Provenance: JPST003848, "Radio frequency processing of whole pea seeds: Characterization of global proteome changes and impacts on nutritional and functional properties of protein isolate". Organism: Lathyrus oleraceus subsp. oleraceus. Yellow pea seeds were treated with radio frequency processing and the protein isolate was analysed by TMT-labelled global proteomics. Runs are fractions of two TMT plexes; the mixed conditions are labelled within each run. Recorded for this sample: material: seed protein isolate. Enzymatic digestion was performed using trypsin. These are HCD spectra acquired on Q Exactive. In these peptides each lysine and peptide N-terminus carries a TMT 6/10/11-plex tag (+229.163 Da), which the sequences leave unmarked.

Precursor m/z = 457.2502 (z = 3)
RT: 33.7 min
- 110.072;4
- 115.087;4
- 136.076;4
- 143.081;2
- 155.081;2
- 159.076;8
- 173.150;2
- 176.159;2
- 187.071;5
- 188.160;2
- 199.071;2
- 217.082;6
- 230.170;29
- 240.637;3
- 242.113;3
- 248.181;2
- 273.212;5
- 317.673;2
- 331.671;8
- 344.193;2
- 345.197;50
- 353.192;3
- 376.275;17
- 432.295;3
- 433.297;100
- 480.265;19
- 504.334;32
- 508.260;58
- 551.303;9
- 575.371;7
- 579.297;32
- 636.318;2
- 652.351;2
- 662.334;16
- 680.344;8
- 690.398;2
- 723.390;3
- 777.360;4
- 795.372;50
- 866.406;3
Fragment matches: 115.087 is int AA-CO; 136.076 is Imm-Y; 143.081 is int AA; 159.076 is int DA-CO; 187.071 is int DA; 199.071 is int TD-H2O; 217.082 is int TD; 230.170 is intact tag; 345.197 is b1; 376.275 is y1; 433.297 is y2; 480.265 is a2; 504.334 is y3; 508.260 is b2; 551.303 is a3; 575.371 is y4; 579.297 is b3; 652.351 is a4; 662.334 is b4-H2O; 680.344 is b4; 690.398 is y5; 777.360 is b5-H2O; 795.372 is b5; 866.406 is b6
Putative IDs:
- DYATDAAGK - very strong
Error: -0.2 ppm; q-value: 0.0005; Protein match: Uncharacterized protein (KIW84_040763, A0A9D5AKI1); Position in protein: 144-152; Species: Pisum sativum